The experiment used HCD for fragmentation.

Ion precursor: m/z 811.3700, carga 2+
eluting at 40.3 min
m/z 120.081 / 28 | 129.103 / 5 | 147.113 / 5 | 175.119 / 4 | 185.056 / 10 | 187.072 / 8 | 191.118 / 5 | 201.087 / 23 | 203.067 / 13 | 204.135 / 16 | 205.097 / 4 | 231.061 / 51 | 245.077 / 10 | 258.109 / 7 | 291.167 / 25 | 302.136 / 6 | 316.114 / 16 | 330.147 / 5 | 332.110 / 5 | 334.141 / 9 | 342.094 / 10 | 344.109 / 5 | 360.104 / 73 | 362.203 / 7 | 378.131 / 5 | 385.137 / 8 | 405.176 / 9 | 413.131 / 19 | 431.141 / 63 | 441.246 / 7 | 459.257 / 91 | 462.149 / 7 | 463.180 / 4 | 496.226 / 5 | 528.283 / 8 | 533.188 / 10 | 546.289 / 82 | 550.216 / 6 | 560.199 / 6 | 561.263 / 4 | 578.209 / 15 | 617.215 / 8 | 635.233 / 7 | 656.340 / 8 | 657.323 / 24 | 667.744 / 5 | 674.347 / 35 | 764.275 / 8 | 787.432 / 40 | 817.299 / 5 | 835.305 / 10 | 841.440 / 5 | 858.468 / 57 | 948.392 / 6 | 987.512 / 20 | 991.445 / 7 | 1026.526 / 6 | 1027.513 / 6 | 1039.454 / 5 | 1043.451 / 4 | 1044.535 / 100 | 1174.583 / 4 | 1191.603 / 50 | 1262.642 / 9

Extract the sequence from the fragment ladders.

For precursor m/z 811.3700 and charge 2+: neutral mass 1620.725 Da.

y ladder as read from the C-terminus, with water plus a proton (19.018) as the base:
y1 147.113: +128.095 = K
y2 204.135: +57.022 = G
y3 291.167: +87.032 = S
y4 362.203: +71.036 = A
y5 459.257: +97.054 = P
y6 546.289: +87.032 = S
y7 674.347: +128.058 = Q
y8 787.432: +113.085 = L/I
y9 858.468: +71.036 = A
y10 987.512: +129.044 = E
y11 1044.535: +57.023 = G
y12 1191.603: +147.068 = F
y13 1262.642: +71.039 = A
Mass difference, last y ion to MH+: 359.09 = unidentified residues

b series, read from the N-terminus, starting from a proton (1.007):
b2 231.061: +230.054 = perhaps D + D
b3 360.104: +129.043 = E
b4 431.141: +71.037 = A
b5 578.209: +147.068 = F
b6 635.233: +57.024 = G
b7 764.275: +129.042 = E
b8 835.305: +71.030 = A
b9 948.392: +113.087 = L/I

Result: [230.054 Da]EAFGEALQSPASGK, incomplete where a mass is shown. Any L could be I.

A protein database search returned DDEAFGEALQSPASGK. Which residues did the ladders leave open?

230.054 = DD (calculated 230.054)
The peptide's calculated mass is 1620.727 Da.

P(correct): 0.99
Annotation: imm F at 120.081, y1-H2O at 129.103, y1 at 147.113, internal GE at 187.072, internal EA at 201.087, a2 at 203.067, y2 at 204.135, internal FG at 205.097, b2 at 231.061, internal DE at 245.077, internal GEA at 258.109, y3 at 291.167, internal DEA at 316.114, a3 at 332.110, internal FGE at 334.141, b3-H2O at 342.094, b3 at 360.104, y4 at 362.203, internal EAFG at 405.176, b4-H2O at 413.131, b4 at 431.141, y5-H2O at 441.246, y5 at 459.257, internal DEAF at 463.180, y6-H2O at 528.283, y6 at 546.289, a5 at 550.216, b5-H2O at 560.199, b5 at 578.209, b6-H2O at 617.215, b6 at 635.233, y7-H2O at 656.340, y7-NH3 at 657.323, y7 at 674.347, b7 at 764.275, y8 at 787.432, b8-H2O at 817.299, b8 at 835.305, y9-NH3 at 841.440, y9 at 858.468, b9 at 948.392, y10 at 987.512, y11-H2O at 1026.526, y11-NH3 at 1027.513, y11 at 1044.535, y12-NH3 at 1174.583, y12 at 1191.603, y13 at 1262.642